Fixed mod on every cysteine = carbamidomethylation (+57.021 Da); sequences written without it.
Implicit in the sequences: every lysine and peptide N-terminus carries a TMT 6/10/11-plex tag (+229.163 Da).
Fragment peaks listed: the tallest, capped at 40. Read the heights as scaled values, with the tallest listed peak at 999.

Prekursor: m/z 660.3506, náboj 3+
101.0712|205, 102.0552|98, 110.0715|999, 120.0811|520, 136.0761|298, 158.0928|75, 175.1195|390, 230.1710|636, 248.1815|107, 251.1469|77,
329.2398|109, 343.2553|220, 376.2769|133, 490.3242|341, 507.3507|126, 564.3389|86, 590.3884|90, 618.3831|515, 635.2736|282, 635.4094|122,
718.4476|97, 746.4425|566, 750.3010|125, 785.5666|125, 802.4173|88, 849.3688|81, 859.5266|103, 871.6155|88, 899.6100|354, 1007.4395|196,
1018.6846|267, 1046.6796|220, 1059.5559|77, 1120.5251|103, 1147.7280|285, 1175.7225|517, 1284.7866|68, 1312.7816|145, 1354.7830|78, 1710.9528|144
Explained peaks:
y1 175.1195
y4 635.2736
y5 750.3010
y6 849.3688
y8 1007.4395
y9 1120.5251
b1 343.2553
b2 490.3242
b3 618.3831
b4 746.4425
b5 859.5266
y1-NH3 158.0928
a3 590.3884
a4 718.4476
imm Q 101.0712
imm H 110.0715
imm F 120.0811
imm Y 136.0761
intact tag 230.1710
Assignment: LFQQILSAVDYCHR [firm, 99%]
Modified residues: only the fixed ones
Chemical formula: C86[13C]4H140N23[15N]O24S
Theoretical neutral mass: 1978.0298 Da
Precursor mass error: +0.1 ppm
Intensity explained: 64%
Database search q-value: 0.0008
Order not shown by the fragments: S7-A8, Y11-H13

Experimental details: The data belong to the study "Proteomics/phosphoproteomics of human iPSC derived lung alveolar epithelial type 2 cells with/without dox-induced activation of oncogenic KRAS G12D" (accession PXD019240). The analysed material came from Homo sapiens. Conditions of this sample: strain: iPSC line with NKX2-1 GFP and SFTPC tdTomato reporters; material: iPSC-derived alveolar epithelial type 2 cells; genotype: doxycycline-inducible KRAS G12D in AAVS1; extract: whole proteome; tmt mix: doxycycline vs vehicle. The peptides come from proteins digested with trypsin. The instrument in this experiment was Q Exactive HF-X. The software merged each recognised isotope cluster into one peak at charge 1.